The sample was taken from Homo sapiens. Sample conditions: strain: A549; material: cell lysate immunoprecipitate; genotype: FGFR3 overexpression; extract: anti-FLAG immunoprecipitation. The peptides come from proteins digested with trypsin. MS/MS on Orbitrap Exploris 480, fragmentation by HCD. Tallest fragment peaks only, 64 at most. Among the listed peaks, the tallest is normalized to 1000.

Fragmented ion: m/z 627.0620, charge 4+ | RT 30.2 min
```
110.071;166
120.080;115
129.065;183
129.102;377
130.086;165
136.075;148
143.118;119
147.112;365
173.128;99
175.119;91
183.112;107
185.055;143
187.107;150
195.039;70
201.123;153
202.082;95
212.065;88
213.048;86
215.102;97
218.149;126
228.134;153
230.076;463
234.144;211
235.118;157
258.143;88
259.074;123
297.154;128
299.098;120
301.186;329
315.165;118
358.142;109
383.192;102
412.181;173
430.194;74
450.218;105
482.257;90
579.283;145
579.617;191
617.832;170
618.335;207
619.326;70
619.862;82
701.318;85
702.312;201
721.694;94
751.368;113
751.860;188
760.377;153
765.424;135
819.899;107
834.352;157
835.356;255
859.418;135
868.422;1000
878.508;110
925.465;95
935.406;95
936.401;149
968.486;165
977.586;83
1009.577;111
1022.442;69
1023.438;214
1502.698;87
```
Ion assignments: 147.112 is y1+ | 234.144 is y2+ | 450.218 is y4+ | 751.368 is y13++ | 819.899 is y14++ | 868.422 is y15++ | 579.283 is y15+++ | 968.486 is y17++ | 721.694 is y20+++ | 129.065 is b2+ | 228.134 is b3+ | 129.102 is y1-H2O+ | 130.086 is y1-NH3+ | 859.418 is y15-H2O++ | 230.076 is internal DGG | 258.143 is internal GLS | 315.165 is internal GGLS | 110.071 is imm(H) | 120.080 is imm(F) | 136.075 is imm(Y) | 579.617 is y15+++ isotope
Candidate sequences:
#1 GAVDGGLSIPHSTKRFPGYDSESK (prob. 0.90)
Modifications: none; Matched intensity: 45%; Backbone bonds with an ion: 10 of 23; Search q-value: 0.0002; Organism: Homo sapiens; Neutral mass: 2504.219 Da